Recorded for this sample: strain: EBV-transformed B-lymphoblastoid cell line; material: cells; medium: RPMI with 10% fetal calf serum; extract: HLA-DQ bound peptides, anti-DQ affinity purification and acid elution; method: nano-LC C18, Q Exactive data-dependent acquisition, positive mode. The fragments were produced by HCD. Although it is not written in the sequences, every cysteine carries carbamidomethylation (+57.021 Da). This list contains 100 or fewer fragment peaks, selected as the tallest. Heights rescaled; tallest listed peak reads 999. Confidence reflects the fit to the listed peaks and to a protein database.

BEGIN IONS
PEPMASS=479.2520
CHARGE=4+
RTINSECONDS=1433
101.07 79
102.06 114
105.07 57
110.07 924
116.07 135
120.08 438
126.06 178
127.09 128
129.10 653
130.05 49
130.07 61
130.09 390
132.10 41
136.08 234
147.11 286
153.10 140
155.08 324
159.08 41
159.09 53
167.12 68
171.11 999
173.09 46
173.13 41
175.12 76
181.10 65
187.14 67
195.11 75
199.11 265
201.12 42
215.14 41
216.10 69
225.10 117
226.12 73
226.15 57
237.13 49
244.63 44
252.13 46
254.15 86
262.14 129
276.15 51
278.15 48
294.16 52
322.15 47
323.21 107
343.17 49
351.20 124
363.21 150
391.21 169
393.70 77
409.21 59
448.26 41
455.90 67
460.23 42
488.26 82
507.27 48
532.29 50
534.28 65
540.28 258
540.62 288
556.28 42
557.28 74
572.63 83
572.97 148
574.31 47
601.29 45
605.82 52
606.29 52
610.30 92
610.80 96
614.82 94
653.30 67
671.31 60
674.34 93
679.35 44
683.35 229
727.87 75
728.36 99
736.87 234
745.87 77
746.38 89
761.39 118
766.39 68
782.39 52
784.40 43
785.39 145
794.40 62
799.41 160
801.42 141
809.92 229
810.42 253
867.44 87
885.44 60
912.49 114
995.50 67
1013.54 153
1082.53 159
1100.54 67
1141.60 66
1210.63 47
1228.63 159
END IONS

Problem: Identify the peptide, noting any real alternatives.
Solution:
#1 TPPPGVHSQTLSRFFDK [0.99]

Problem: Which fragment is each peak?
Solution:
101.07: immonium Q
110.07: immonium H
120.08: immonium F
127.09: internal-PG-CO
129.10: y1-H2O
130.09: y1-NH3
147.11: y1
155.08: internal-PG
167.12: internal-PP-CO
171.11: a2
173.13: internal-LS-CO
181.10: b2-H2O
187.14: internal-TL-CO
195.11: internal-PP
199.11: b2
201.12: internal-LS
215.14: internal-TL
216.10: internal-SQ
225.10: internal-HS
237.13: internal-VH
252.13: internal-PPG
254.15: internal-PGV
262.14: y2
278.15: b3-H2O
294.16: internal-GVH
351.20: internal-PPGV
391.21: internal-SRF
409.21: y3
448.26: internal-PPPGV
455.90: y11^3
488.26: internal-PPGVH
507.27: y8^2
540.28: y14^3
540.62: y14^3 iso1
556.28: y4
572.63: y15^3
572.97: y15^3 iso1
605.82: y10-H2O^2
614.82: y10^2
674.34: y11-H2O^2
683.35: y11^2
761.39: y13^2
782.39: y6-NH3
799.41: y6
809.92: y14^2
810.42: y14^2 iso1
912.49: y7
1013.54: y8
1141.60: y9
1210.63: y10-H2O
1228.63: y10

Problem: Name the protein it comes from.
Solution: Adhesion G protein-coupled receptor E2 (ADGRE2, Q9UHX3), residues 268 to 284 (not unique: other genes encoding it, 1).